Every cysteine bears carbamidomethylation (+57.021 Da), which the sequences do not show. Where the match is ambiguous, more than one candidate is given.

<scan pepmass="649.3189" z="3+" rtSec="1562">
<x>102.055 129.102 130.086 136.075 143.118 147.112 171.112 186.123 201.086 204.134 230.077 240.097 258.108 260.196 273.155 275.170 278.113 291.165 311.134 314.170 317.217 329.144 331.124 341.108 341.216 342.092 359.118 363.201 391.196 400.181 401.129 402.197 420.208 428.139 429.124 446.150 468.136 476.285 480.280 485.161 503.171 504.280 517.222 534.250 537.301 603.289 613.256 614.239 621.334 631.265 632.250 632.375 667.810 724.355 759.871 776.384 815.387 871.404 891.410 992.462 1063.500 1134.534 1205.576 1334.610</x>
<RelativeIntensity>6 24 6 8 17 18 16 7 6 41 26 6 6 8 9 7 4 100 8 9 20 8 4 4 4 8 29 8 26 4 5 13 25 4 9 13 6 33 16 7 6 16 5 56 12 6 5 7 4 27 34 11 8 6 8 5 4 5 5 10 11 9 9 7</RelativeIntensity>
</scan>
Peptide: VAEQALEAAATDNSGNKEK
Match confidence: 99%
Cleavages seen: 11 of 18; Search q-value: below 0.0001; Precursor neutral mass: 1944.935 Da; Order not fixed by the main ion series: V1-A2, E3-Q4, N13-E18
Fragment ions:
- 102.06: E immonium
- 129.10: y(1)-H2O
- 130.09: y(1)-NH3
- 143.12: a(2)
- 147.11: y(1)
- 171.11: b(2)
- 603.29: y(12)++
- 667.81: y(13)++
- 724.36: y(14)++
- 759.87: y(15)++
- 776.38: y(7)
- 815.39: y(16)-NH3++
- 891.41: y(8)
- 992.46: y(9)
- 1063.50: y(10)
- 1134.53: y(11)
- 1205.58: y(12)
- 1334.61: y(13)

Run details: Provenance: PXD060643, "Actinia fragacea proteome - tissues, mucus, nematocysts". The material is from Actinia fragacea. The digestion used trypsin. These spectra were measured on Q Exactive HF.